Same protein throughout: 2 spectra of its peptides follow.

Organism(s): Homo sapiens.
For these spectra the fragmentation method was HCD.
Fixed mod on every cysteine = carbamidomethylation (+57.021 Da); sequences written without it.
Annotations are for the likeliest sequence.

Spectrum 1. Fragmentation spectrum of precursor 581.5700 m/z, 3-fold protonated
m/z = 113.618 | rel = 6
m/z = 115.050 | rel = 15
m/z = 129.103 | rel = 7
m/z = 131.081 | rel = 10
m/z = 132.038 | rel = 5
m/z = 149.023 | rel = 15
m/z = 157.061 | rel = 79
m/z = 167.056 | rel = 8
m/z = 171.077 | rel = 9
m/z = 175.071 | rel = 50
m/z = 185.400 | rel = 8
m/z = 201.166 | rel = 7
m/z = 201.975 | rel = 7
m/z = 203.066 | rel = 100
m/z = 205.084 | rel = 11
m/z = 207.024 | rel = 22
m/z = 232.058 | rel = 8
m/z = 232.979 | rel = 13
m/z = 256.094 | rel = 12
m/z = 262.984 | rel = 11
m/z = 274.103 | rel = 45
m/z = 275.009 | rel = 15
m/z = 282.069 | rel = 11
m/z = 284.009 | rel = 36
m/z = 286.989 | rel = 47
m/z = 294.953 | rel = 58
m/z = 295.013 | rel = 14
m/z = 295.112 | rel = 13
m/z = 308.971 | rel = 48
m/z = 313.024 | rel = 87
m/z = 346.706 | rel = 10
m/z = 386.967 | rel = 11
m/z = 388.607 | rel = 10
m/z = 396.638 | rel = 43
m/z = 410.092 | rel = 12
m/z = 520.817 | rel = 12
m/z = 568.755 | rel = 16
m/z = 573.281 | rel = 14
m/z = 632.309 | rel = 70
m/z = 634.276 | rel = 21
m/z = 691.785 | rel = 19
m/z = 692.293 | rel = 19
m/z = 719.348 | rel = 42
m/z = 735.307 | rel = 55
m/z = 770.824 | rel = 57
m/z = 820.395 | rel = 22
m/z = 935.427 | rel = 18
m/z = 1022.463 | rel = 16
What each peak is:
y5	632.309
y6	719.348
y7	820.395
y8	935.427
y9	1022.463
y10^2+	568.755
y11^2+	634.276
y12^2+	691.785
y13^2+	735.307
y14^2+	770.824
b2	203.066
b3	274.103
b3-H2O	256.094
a2	175.071
y12^2+ isotope	692.293
Candidate: SDASDMNSDTSPSCRL
Confidence: high, 99%
Lower-ranked matches: none

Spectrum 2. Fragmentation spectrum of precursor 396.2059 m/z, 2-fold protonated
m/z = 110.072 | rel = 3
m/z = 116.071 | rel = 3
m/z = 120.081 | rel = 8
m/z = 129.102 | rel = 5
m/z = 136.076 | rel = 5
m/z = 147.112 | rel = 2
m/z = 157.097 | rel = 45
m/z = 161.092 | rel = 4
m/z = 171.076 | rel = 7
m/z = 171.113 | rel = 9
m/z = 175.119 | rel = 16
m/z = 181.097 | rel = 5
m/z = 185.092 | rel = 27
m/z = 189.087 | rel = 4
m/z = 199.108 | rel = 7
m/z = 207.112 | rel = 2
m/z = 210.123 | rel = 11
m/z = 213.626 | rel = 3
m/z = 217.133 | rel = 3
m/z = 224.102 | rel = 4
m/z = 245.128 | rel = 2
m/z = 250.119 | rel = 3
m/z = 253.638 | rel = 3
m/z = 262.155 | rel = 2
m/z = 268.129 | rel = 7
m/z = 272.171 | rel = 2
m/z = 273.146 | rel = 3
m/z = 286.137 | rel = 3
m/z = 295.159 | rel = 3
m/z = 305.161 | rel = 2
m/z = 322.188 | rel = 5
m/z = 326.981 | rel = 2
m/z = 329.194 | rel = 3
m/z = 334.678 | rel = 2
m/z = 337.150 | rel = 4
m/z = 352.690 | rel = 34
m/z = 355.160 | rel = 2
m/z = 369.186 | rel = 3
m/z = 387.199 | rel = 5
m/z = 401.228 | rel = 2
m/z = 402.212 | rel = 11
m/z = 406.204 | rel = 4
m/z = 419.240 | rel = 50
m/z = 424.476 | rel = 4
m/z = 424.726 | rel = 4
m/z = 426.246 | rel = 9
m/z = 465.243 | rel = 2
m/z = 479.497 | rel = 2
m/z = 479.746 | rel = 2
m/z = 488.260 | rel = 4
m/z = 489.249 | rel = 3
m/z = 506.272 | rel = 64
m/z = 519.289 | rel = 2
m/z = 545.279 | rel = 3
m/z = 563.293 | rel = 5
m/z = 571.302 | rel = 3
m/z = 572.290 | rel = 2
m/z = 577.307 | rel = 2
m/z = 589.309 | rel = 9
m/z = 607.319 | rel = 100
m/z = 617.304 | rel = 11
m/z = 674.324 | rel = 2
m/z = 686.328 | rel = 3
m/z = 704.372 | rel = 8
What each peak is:
y1	175.119
y2	322.188
y3	419.240
y4	506.272
y4^2+	253.638
y5	607.319
y6	704.372
y6^2+	352.690
b2	185.092
b3	286.137
y2-NH3	305.161
y3-H2O	401.228
y3-NH3	402.212
y4-H2O	488.260
y4-NH3	489.249
y4-NH3^2+	245.128
y5-H2O	589.309
y5-H2O^2+	295.159
b3-H2O	268.129
b4-H2O	355.160
a2	157.097
precursor-H2O^2+	387.199
int(TS-CO)	161.092
int(TS-H2O)	171.076
int(PT-CO)	171.113
int(PT-H2O)	181.097
int(TS)	189.087
int(PT)	199.108
immonium F	120.081
Candidate: SPTSPFR
Confidence: high, 99%
Lower-ranked matches: none

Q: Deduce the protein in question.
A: Proline and serine-rich protein 2 (PROSER2, Q86WR7).

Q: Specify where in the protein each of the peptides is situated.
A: SDASDMNSDTSPSCRL (8-23), SPTSPFR (212-218).

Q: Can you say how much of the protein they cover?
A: Sequence coverage is 5% (23 of 435 residues).